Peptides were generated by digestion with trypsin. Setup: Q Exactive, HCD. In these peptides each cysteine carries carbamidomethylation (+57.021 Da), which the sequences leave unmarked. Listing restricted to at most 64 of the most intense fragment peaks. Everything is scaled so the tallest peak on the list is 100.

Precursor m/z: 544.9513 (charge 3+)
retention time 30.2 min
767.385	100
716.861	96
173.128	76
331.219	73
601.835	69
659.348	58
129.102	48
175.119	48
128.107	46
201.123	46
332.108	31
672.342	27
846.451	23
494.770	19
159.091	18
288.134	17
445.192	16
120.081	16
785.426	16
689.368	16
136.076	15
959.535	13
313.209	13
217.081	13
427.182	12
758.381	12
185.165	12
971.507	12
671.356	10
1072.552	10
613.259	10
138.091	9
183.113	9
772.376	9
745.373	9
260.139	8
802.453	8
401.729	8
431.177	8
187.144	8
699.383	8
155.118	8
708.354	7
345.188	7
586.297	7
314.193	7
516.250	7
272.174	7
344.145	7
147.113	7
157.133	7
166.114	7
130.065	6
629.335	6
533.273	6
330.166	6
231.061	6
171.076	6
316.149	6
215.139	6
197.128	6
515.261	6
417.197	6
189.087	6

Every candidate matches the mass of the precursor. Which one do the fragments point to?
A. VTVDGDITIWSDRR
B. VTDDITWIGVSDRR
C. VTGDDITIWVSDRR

The answer is B, VTDDITWIGVSDRR. Matching b and y ions: 7 for A, 16 for B and 7 for C.

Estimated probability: 0.99
Fragment matches: 767.385 -> y13^2+, 716.861 -> y12^2+, 173.128 -> a2, 331.219 -> y2, 601.835 -> y10^2+, 659.348 -> y11^2+, 175.119 -> y1, 201.123 -> b2, 332.108 -> internal TDD, 672.342 -> y6-17, 494.770 -> y8^2+, 159.091 -> imm. W, 288.134 -> internal TW, 445.192 -> internal TDDI, 785.426 -> y7-17, 689.368 -> y6, 313.209 -> y2-18, 217.081 -> internal TD, 758.381 -> y13-18^2+, 971.507 -> y8-17, 671.356 -> y6-18, 1072.552 -> y9-17, 183.113 -> b2-18, 260.139 -> internal TW-28, 802.453 -> y7, 401.729 -> y7^2+, 431.177 -> b4, 187.144 -> internal IT-28, 708.354 -> y12-17^2+, 345.188 -> y6^2+, 314.193 -> y2-17, 516.250 -> y4-17, 344.145 -> internal DDI, 166.114 -> y2^2+, 533.273 -> y4, 330.166 -> internal DIT, 231.061 -> internal DD, 316.149 -> b3, 215.139 -> internal IT, 197.128 -> internal IT-18, 189.087 -> internal TD-28